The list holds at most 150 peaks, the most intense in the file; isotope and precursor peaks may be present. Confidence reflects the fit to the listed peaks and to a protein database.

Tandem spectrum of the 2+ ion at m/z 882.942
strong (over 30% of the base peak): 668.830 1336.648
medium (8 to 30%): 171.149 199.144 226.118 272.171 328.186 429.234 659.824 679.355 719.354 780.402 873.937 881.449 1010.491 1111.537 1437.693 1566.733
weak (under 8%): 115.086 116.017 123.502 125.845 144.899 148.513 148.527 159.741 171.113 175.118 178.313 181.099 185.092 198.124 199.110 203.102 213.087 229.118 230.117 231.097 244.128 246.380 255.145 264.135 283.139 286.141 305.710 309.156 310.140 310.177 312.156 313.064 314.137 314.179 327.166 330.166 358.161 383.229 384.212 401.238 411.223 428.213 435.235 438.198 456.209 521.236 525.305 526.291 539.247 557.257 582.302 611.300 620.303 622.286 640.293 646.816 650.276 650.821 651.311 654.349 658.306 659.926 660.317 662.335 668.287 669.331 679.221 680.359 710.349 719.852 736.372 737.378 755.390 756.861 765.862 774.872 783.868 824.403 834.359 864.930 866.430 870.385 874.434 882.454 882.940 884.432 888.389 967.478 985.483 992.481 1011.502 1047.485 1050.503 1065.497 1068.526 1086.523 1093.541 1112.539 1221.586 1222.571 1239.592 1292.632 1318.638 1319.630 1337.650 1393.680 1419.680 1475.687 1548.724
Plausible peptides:
1. VVETPQTETTPFYPR, 0.99
Elemental formula: C80H121N19O26 | Calculated mass: 1763.8730 Da | Backbone bonds with an ion: 12 of 14 | Order not shown by the fragments: E8-T9
Identified fragments: 171.149 [a2], 175.118 [y1], 185.092 [TT-H2O internal], 198.124 [PQ-CO internal], 199.144 [b2], 203.102 [TT internal], 213.087 [ET-H2O internal], 226.118 [PQ internal], 229.118 [VE internal], 231.097 [ET internal], 255.145 [y2-NH3], 272.171 [y2], 309.156 [TPQ-H2O internal], 310.177 [b3-H2O], 312.156 [VET-H2O internal], 327.166 [TPQ internal], 328.186 [b3], 330.166 [VET internal], 401.238 [a4], 411.223 [b4-H2O], 428.213 [TPQT internal], 429.234 [b4], 435.235 [y3], 456.209 [ETPQ internal], 526.291 [b5], 557.257 [PQTET internal], 582.302 [y4], 611.300 [y10-H2O++], 620.303 [y10++], 654.349 [b6], 658.306 [PQTETT internal], 659.824 [y11-H2O++], 660.317 [y11-NH3++], 662.335 [y5-NH3], 668.830 [y11++], 669.331 [y11++ iso1], 679.355 [y5], 680.359 [y5 iso1], 710.349 [y12-H2O++], 719.354 [y12++], 719.852 [y12++ iso1], 737.378 [b7-H2O], 755.390 [b7], 774.872 [y13-H2O++], 780.402 [y6], 783.868 [y13++], 824.403 [y14-H2O++], 866.430 [b8-H2O], 873.937 [precursor-H2O++], 874.434 [precursor-H2O++ iso1], 882.940 [precursor++], 967.478 [b9-H2O], 985.483 [b9], 992.481 [y8-H2O], 1010.491 [y8], 1011.502 [y8 iso1], 1068.526 [b10-H2O], 1086.523 [b10], 1093.541 [y9-H2O], 1111.537 [y9], 1112.539 [y9 iso1], 1221.586 [y10-H2O], 1222.571 [y10-NH3], 1239.592 [y10], 1318.638 [y11-H2O], 1319.630 [y11-H2O iso1], 1336.648 [y11], 1337.650 [y11 iso1], 1419.680 [y12-H2O], 1437.693 [y12], 1475.687 [b13-H2O], 1548.724 [y13-H2O], 1566.733 [y13]

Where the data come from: Species in the dataset: Yarrowia lipolytica and Rhodotorula toruloides. Conditions of this sample: strain: IFO0880; material: cells; method: label-free data-dependent acquisition, Orbitrap Fusion Lumos. Protease for the digest: trypsin. Fragment ions were generated by HCD.